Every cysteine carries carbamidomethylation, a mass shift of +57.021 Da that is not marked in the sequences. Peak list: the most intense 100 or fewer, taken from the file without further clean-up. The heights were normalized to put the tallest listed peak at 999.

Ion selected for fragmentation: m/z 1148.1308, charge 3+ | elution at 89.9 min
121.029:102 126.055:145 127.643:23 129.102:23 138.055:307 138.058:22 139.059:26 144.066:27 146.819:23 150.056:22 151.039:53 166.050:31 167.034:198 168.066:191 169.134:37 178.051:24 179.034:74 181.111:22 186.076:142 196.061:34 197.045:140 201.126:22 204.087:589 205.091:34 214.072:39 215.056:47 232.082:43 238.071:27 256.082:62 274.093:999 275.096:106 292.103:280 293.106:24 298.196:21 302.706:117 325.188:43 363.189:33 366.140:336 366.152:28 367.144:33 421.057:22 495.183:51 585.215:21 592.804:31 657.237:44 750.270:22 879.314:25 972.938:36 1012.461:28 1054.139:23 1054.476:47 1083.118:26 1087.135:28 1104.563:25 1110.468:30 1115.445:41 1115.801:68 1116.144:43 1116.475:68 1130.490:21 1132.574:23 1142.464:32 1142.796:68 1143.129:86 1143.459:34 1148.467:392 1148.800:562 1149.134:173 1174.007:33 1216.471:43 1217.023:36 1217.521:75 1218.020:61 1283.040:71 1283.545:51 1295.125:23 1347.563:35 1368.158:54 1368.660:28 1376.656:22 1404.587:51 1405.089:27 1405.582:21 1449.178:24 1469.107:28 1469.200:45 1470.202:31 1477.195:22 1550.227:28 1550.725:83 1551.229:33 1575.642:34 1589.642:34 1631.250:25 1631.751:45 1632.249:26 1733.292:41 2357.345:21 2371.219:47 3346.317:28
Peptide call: VPT[+79.9663]EENEMSSEADMECLNQRPPENPDTDK [probable]
Molecular formula: C134H213N38O60PS3 | Calculated monoisotopic mass: 3441.3684 Da | Error: +0.6 ppm | Cleavages seen: 5 of 28 | Protein: Heat shock protein 105 kDa (HSPH1, Q92598) | Species: Homo sapiens | Neutral mass: 3441.371 Da | Order taken from the database: V1-N6, S9-R20, P21-D26, T27-K29
Assigned peaks: 129.102: y1-H2O, 169.134: a2, 363.189: y3, 750.270: b6, 879.314: b7, 1012.461: y9, 1142.464: prec-NH3+++, 1142.796: prec-NH3+++ isotope, 1143.129: prec-NH3+++ 2nd isotope, 1143.459: prec-NH3+++ 3rd isotope, 1217.023: y21++, 1217.521: y21++ isotope, 1218.020: y21++ 2nd isotope

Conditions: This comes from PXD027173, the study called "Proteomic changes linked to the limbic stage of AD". Sample from Homo sapiens. Sample conditions: material: brain tissue, hippocampal formation; clinical group: Alzheimer's disease (Braak stage III-IV); extract: Fe(III)-IMAC phosphopeptide enrichment. Enzyme: trypsin. These are HCD spectra acquired on Q Exactive HF.